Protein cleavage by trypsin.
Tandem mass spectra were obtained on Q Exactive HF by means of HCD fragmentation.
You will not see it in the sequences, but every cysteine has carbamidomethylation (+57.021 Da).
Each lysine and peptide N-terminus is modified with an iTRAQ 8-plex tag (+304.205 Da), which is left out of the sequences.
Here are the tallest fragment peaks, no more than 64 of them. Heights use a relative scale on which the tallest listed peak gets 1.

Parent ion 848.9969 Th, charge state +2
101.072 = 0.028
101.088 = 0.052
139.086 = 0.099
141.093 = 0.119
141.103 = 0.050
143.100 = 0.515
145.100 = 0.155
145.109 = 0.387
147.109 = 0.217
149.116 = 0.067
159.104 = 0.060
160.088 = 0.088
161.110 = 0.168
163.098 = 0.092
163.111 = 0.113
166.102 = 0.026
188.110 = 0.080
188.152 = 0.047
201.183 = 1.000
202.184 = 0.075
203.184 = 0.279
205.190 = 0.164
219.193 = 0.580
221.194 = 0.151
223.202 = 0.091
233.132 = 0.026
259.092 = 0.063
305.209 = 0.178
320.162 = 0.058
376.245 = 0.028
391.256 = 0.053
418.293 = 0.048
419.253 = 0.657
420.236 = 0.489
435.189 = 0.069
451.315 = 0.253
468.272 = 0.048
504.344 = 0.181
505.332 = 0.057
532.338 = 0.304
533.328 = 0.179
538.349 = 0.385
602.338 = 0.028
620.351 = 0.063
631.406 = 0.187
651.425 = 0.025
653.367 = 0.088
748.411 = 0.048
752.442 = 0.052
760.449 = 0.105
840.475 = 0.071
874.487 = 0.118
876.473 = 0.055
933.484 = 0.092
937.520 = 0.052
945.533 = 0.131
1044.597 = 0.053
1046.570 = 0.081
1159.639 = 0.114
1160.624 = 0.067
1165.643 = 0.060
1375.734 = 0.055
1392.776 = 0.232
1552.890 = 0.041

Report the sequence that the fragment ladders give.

Precursor m/z 848.9969, charge 2+, neutral mass 1695.979 Da.

y ladder, read from the C-terminal end, beginning with water plus a proton (19.018):
y1 451.315: +432.297 = K(+304.21)
y2 538.349: +87.034 = S
y3 651.425: +113.076 = L/I
Interval from the last y ion to the full peptide (MH+): 1045.56 = a gap of unknown composition

b ladder, starting at 1.007 for a proton, read from the N-terminus:
b1 420.236: +419.229 = D with the terminal +304.21
b2 533.328: +113.092 = L/I
b3 620.351: +87.023 = S
b4 748.411: +128.060 = Q
b5 876.473: +128.062 = Q
b6 933.484: +57.011 = G
b7 1046.570: +113.086 = L/I
b8 1159.639: +113.069 = L/I
Subtracting water and the last b ion from MH+: 519.34 = a gap consistent with K(+304.21) + S

The peptide DLSQQGLLSK is the match, with a theoretical mass of 1695.998 Da. These steps cannot tell L from I.

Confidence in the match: 90%
Annotated peaks: Q immonium = 101.072 | whole tag = 305.209 | b1 = 420.236 | y1 = 451.315 | a2 = 505.332 | b2 = 533.328 | y2 = 538.349 | b3-H2O = 602.338 | b3 = 620.351 | y3 = 651.425 | b4 = 748.411 | precursor-NH3^2+ = 840.475 | b5 = 876.473 | b6 = 933.484 | b7 = 1046.570 | b8 = 1159.639